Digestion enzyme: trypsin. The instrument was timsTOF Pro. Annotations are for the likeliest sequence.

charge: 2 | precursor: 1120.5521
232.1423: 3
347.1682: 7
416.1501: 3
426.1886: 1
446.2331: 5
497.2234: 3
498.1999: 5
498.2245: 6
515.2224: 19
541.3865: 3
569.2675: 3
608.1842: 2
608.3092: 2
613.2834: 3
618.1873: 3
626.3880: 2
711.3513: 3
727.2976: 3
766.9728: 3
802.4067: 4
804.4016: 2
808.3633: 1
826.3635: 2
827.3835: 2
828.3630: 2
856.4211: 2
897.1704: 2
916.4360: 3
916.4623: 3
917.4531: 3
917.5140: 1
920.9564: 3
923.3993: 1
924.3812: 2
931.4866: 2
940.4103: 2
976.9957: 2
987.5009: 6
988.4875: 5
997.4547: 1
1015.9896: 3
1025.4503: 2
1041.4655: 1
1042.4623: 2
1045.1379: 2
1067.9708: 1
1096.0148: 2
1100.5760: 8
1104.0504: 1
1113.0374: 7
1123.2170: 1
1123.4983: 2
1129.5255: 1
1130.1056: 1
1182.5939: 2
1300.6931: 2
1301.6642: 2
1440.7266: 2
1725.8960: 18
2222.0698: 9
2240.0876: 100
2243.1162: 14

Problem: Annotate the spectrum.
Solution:
232.1423  y2
347.1682  y3
446.2331  y4
497.2234  b4-18
498.1999  b4-17
515.2224  b4
711.3513  b6
802.4067  y7
808.3633  b7-18
826.3635  b7
916.4360  y8
920.9564  y17^2
923.3993  b8-17
940.4103  b8
987.5009  y9
1041.4655  b9
1100.5760  y10
1123.4983  b10-17
1182.5939  y11-17
1300.6931  y12
1725.8960  y16
2240.0876  prec

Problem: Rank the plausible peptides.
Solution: VNWDPVDNTVLANEQVVDGR, probability 99%